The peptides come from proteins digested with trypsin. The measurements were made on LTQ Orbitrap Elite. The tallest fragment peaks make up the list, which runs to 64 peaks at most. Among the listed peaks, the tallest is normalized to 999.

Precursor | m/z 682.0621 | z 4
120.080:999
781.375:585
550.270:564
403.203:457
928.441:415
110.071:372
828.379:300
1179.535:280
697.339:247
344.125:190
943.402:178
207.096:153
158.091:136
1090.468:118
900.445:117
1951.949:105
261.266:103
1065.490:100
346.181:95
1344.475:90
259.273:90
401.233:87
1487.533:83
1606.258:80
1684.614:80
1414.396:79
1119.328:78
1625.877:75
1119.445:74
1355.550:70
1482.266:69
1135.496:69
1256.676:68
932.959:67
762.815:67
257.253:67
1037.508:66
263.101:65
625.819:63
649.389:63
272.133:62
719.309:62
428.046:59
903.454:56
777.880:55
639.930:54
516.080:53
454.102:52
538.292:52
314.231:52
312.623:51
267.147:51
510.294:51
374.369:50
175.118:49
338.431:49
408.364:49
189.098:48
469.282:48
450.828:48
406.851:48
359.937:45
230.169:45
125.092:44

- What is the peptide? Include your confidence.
  1. (+229.16)-GGGHGADFHNPMDIFDMFFGGGGR (confidence 99%)

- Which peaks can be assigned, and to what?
  110.071  Imm-H
120.080  Imm-F
158.091  y1-NH3
175.118  y1
230.169  cleaved tag
263.101  internal DF
272.133  y3-NH3
344.125  internal PMD
346.181  y4
401.233  b3
403.203  y5
510.294  a4
538.292  b4
550.270  y6
697.339  y7
781.375  b7
828.379  y8
900.445  a8
928.441  b8
943.402  y9
1037.508  a9
1065.490  b9
1090.468  y10
1179.535  b10

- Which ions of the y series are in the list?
  y1, y4, y5, y6, y7, y8, y9 and y10.